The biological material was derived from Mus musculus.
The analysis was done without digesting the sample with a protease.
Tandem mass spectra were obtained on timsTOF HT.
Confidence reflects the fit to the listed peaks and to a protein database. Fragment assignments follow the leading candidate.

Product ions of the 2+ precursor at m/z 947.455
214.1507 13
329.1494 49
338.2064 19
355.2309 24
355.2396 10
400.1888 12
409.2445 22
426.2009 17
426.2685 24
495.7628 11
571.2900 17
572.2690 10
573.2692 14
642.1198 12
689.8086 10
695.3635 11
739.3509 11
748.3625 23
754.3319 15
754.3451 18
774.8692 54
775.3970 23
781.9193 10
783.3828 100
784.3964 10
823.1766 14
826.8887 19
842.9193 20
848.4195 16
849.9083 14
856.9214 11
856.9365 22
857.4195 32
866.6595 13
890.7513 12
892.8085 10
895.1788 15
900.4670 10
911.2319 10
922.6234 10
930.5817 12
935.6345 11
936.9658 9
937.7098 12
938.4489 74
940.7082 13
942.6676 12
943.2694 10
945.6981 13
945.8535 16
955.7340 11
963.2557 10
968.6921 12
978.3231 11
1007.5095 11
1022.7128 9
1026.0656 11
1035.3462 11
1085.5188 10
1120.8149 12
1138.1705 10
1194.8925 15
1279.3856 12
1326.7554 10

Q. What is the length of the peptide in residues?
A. 16 residues.

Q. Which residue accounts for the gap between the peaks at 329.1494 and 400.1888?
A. Observed difference: 71.0394. Matching residue: alanine (A). Residue mass: 71.0371.

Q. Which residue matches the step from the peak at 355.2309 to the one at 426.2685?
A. The separation is 71.0376, consistent with alanine (A) at residue mass 71.0371.

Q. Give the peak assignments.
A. [(329.1494, "y2 +FY"), (400.1888, "y3 +A"), (754.3451, "y6 +PEQ"), (826.8887, "y14 2+"), (355.2309, "b3 +QIL"), (426.2685, "b4 +A"), (775.3970, "b7 +GEY"), (783.3828, "b14 2+"), (856.9214, "b15 2+ +F"), (338.2064, "b3-NH3"), (409.2445, "b4-NH3"), (739.3509, "b13-NH3 2+"), (774.8692, "b14-NH3 2+"), (848.4195, "b15-NH3 2+"), (938.4489, "prec-H2O 2+"), (426.2009, "internal PEQA"), (573.2692, "internal PEQAF")]

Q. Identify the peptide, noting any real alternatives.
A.
  QILAGEYDHLPEQAFY | 99%

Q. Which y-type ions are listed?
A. y2, y3, y6 and y14.

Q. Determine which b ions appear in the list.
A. b3, b4, b7, b14 and b15.